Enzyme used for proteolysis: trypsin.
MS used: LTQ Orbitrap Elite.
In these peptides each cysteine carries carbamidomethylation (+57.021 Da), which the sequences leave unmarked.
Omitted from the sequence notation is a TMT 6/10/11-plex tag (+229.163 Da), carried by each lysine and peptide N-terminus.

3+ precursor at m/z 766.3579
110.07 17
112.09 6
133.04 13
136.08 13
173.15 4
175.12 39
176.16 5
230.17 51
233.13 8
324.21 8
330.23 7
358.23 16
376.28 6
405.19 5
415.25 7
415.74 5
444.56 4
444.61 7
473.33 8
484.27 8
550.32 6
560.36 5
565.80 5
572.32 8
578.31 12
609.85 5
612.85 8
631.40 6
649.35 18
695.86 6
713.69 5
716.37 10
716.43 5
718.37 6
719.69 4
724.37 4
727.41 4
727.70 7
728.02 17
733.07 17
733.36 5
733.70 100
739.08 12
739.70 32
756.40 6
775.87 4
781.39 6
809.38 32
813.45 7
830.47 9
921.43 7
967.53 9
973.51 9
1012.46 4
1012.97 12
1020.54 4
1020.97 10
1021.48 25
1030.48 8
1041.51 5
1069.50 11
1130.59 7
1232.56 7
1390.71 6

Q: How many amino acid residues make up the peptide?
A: Length: 14 residues.

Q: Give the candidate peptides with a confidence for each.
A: QGYACPYYHNS[Phospho]KDR, probability 99%

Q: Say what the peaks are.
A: y1 = 175.12, y3 2+ = 324.21, b1 = 358.23, b2 = 415.25, b3 = 578.31, b4 = 649.35, b5 = 809.38, b7 = 1069.50, b8 = 1232.56, y4-H3PO4 = 716.43, y5-H3PO4 = 830.47, y5-H3PO4 2+ = 415.74, y6-H3PO4 = 967.53, y6-H3PO4 2+ = 484.27, y7-H3PO4 = 1130.59, y7-H3PO4 2+ = 565.80, y9-H3PO4 = 1390.71, y9-H3PO4 2+ = 695.86, y10-H3PO4 2+ = 775.87, y13-H3PO4 2+ = 921.43, a1 = 330.23, a3 = 550.32, a5 = 781.39, a7 = 1041.51, precursor-H3PO4 3+ = 733.70, imm(H) = 110.07, imm(R-NH3) = 112.09, imm(C(cam)) = 133.04, imm(Y) = 136.08, tag ion = 230.17

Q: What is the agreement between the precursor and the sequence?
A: The error is +0.7 ppm relative to the theoretical m/z of 766.3573.